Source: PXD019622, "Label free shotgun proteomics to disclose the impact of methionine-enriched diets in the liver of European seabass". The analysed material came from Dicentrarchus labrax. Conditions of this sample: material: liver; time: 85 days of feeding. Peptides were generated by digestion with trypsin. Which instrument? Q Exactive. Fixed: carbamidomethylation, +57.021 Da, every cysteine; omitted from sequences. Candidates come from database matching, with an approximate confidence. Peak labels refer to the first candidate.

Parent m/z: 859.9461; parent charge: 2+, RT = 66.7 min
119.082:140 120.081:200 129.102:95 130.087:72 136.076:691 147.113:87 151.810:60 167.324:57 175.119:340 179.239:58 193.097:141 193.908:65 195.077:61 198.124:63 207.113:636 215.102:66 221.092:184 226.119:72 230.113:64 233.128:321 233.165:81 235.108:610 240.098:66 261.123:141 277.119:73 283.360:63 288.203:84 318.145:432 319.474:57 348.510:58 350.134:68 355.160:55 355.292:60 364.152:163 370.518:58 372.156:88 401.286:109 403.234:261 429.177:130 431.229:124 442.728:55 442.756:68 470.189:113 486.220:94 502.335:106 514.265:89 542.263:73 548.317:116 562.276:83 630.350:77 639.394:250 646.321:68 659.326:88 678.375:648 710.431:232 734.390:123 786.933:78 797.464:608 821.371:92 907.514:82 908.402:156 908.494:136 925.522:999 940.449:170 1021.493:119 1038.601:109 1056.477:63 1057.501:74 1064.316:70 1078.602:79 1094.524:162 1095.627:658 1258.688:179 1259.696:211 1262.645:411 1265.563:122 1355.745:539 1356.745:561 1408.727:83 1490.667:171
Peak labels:
175.119,y1
288.203,y2
401.286,y3
502.335,y4
639.394,y5
710.431,y6
797.464,y7
925.522,y8
1038.601,y9
1095.627,y10
548.317,y10^2
1258.688,y11
1355.745,y12
678.375,y12^2
235.108,b2
364.152,b3
907.514,y8-H2O
908.494,y8-NH3
1078.602,y10-NH3
734.390,y13-NH3^2
207.113,a2
193.097,YG-CO internal
221.092,YG internal
233.128,PY-CO internal
261.123,PY internal
318.145,PYG internal
431.229,PYGI internal
646.321,PYGIQS internal
136.076,immonium Y
1259.696,y11 isotope
1356.745,y12 isotope
First choice: YAEPYGIQSAHTLIR, 0.99
PTMs: none; Elemental formula: C78H119N21O23; Calculated monoisotopic mass: 1717.8788 Da; Source protein: Alpha-aminoadipic semialdehyde synthase, mitochondrial (aass, A0A8C4F600); Residues: 745-759; Taxon: Dicentrarchus labrax; Observed mass: 1717.878 Da; Stretches of unproven order: Y1-A2